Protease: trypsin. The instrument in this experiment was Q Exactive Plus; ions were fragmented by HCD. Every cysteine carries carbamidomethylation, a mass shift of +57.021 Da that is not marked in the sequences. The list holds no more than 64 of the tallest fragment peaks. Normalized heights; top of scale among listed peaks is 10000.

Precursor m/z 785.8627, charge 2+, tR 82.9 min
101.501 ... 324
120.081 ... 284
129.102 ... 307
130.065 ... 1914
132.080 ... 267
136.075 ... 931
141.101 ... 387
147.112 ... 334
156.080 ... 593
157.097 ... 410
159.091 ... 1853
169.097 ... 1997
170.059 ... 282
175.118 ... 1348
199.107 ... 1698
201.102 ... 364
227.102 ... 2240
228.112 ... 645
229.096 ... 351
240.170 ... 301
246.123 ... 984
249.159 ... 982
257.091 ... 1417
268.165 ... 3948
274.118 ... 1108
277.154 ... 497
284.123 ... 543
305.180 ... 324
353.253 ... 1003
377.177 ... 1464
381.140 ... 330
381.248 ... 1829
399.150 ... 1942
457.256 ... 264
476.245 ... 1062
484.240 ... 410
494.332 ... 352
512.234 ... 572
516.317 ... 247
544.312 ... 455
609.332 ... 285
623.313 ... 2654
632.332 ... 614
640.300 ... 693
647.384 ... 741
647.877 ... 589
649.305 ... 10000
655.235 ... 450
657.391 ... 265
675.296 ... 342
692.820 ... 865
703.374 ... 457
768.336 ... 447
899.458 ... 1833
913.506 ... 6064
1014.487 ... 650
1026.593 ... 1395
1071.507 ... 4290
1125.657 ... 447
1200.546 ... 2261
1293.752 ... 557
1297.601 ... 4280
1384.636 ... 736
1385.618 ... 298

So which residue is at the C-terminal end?
Arginine, i.e. R.

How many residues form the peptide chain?
The peptide has 13 residues.

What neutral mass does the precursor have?
In daltons, 1569.711, from (m/z − 1.00728) × 2.

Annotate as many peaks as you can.
649.305	y11(2+)
1071.507	y9
1297.601	y11
623.313	y5
1200.546	y10
227.102	int(PE)
399.150	int(PEGD)
159.091	immonium W
899.458	y7
199.107	int(PE-CO)
377.177	y3
175.118	y1
274.118	b2
476.245	y4
246.123	a2
136.075	immonium Y
692.820	y12(2+)
1384.636	y12
640.300	y11-H2O(2+)
1014.487	y8
512.234	int(PEGDL)
284.123	int(PEG)
675.296	int(PEGDLY)
120.081	immonium F

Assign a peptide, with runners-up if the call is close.
WSPEGDLYFVSDR
P(correct): 0.99
Apparently also in the isolation window: LYPAVLPLAGGNVTGK, 2+, precursor 785.45. Ions: y1 147.112, b2 277.154, y3 305.180, b5 544.312, y7 632.332, b6 657.391, y8 703.374, y10 913.506, y11 1026.593, y12 1125.657, y14 1293.752